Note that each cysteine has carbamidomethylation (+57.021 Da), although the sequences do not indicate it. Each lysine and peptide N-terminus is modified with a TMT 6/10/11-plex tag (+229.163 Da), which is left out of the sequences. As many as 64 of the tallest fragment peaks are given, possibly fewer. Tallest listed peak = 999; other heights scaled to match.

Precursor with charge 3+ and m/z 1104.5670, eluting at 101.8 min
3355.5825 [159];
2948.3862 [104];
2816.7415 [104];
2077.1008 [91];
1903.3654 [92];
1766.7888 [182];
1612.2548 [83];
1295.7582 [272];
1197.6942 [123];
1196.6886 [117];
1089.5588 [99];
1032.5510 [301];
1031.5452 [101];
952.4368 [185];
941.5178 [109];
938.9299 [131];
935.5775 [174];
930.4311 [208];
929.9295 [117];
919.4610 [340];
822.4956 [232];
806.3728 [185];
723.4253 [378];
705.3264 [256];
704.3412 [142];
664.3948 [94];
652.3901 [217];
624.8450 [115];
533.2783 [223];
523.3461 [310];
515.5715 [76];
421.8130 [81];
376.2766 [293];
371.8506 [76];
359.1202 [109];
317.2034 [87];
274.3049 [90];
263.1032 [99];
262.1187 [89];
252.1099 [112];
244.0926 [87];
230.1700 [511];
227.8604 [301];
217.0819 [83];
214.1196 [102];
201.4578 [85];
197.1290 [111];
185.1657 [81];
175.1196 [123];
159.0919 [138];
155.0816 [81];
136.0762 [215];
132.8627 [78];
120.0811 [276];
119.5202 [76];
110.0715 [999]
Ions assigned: y1 +K at 376.28 | y2 +F at 523.35 | y3 +E at 652.39 | y4 +A at 723.43 | y5 +V at 822.50 | y6 +L at 935.58 | y8 +NF at 1196.69 | y9 +V at 1295.76 | b1 +S at 317.20 | b3 +TN[Deamidated] at 533.28 | b5 +GD at 705.33 | b6 +T at 806.37 | b7 +L at 919.46 | b8 +L at 1032.55 | b9 +G at 1089.56 | b15 at 1766.79 | b16^2+ +H at 952.44 | int VN at 214.12 | int TN[Deamidated] at 217.08 | int GGE at 244.09 | int NH at 252.11 | int NF at 262.12 | int DF at 263.10 | int GGED at 359.12 | immonium H at 110.07 | immonium F at 120.08 | intact tag at 230.17 | y8 M+1 at 1197.69
Peptide matches: {"STN[Deamidated]GDTLLGGEDFDNHIVNFLVAEFK": "confident"}
Modified residues: deamidation on N3; Formula: C143[13C]8H229N33[15N]2O48; Calculated monoisotopic mass: 3310.6763 Da; Bond coverage: 17 of 25; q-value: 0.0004; Protein match: Heat shock 70 kDa protein cognate 5 (Hsc70-5, P29845); Precursor neutral mass: 3310.679 Da

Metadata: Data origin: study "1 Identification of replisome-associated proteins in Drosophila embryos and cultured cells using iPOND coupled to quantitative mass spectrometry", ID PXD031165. The sample is from Drosophila melanogaster. The sample: extract: iPOND streptavidin pull-down of EdU-labelled nascent chromatin; multiplexed conditions: EdU pulse and thymidine chase replicates. Protein digestion was performed with trypsin. Precursors were fragmented using HCD.